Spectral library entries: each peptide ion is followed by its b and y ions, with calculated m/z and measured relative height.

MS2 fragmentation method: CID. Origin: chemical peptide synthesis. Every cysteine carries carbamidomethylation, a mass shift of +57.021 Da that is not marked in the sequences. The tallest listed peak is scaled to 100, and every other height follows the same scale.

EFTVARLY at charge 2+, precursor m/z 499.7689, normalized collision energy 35
522.30 100 [y4]
451.27 36 [y3]
722.42 21 [y6]
182.08 17 [y1]
621.37 15 [y5]
295.17 12 [y2]
477.23 12 [b4]
361.71 10 [y6²⁺]
435.25 8 [y7²⁺]
277.12 7 [b2]
817.46 6 [b7]
311.19 5 [y5²⁺]
378.17 4 [b3]
704.37 4 [b6]
352.69 2 [b6²⁺]
409.23 2 [b7²⁺]
548.27 1 [b5]

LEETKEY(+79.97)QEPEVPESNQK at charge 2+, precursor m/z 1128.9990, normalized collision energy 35
702.34 100 [y6]
1555.66 83 [b12]
1027.51 73 [y9]
1230.49 50 [b9]
801.41 14 [y7]
943.41 14 [y15²⁺]
1456.59 13 [b11]
1101.45 11 [b8]
1527.64 10 [y12]
476.25 9 [y4]
973.39 8 [b7]
1156.55 7 [y10]
1781.75 7 [b14]
730.36 6 [b6]
892.89 5 [y14²⁺]
1007.94 5 [y16²⁺]
1055.95 4 [b17²⁺]
1284.61 4 [y11]
1656.68 4 [y13]
930.45 2 [y8]
934.90 2 [b15²⁺]
991.92 2 [b16²⁺]
1072.46 2 [y17²⁺]
1327.55 2 [b10]
389.21 1 [y3]
473.22 1 [b4]
601.32 1 [b5]
605.29 1 [y5]
1652.71 1 [b13]
1982.83 1 [b16]

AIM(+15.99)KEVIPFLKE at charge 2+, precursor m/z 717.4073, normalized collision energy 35
633.36 100 [y5]
801.45 74 [b7]
1158.66 39 [b10]
625.35 28 [y10²⁺]
688.37 20 [b6]
974.56 20 [y8]
276.16 15 [y2]
746.44 15 [y6]
1045.58 13 [b9]
1102.65 13 [y9]
845.51 11 [y7]
389.24 8 [y3]
487.78 7 [y8²⁺]
589.30 7 [b5]
332.16 5 [b3]
523.29 5 [b9²⁺]
460.26 3 [b4]
536.31 3 [y4]
551.83 3 [y9²⁺]
579.83 3 [b10²⁺]
643.88 3 [b11²⁺]
681.89 3 [y11²⁺]
898.51 3 [b8]
1249.69 3 [y10]

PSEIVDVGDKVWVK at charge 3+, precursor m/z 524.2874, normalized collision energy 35
465.77 100 [y8²⁺]
737.40 43 [y13²⁺]
641.31 25 [b6]
693.89 16 [y12²⁺]
629.36 7 [y11²⁺]
427.22 5 [b4]
572.82 5 [y10²⁺]
831.47 5 [y7]
416.24 4 [y7²⁺]
314.13 3 [b3]
330.22 3 [y5²⁺]
185.09 2 [b2]
432.26 2 [y3]
531.33 2 [y4]
659.42 2 [y5]
663.34 2 [b12²⁺]
774.45 2 [y6]
1045.57 2 [y9]
387.73 1 [y6²⁺]
712.87 1 [b13²⁺]
740.38 1 [b7]
930.54 1 [y8]

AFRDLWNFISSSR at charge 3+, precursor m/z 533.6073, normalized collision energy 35
436.22 100 [y4]
549.30 53 [y5]
525.76 32 [b8²⁺]
582.30 31 [b9²⁺]
349.18 18 [y3]
452.23 17 [b7²⁺]
696.37 14 [y6]
625.82 11 [b10²⁺]
789.40 10 [b6]
1050.52 8 [b8]
395.21 7 [b6²⁺]
903.45 7 [b7]
275.15 5 [y5²⁺]
405.71 5 [y7²⁺]
262.15 4 [y2]
810.41 4 [y7]
375.21 3 [b3]
490.24 3 [b4]
603.32 3 [b5]
498.75 2 [y8²⁺]
690.85 1 [y11²⁺]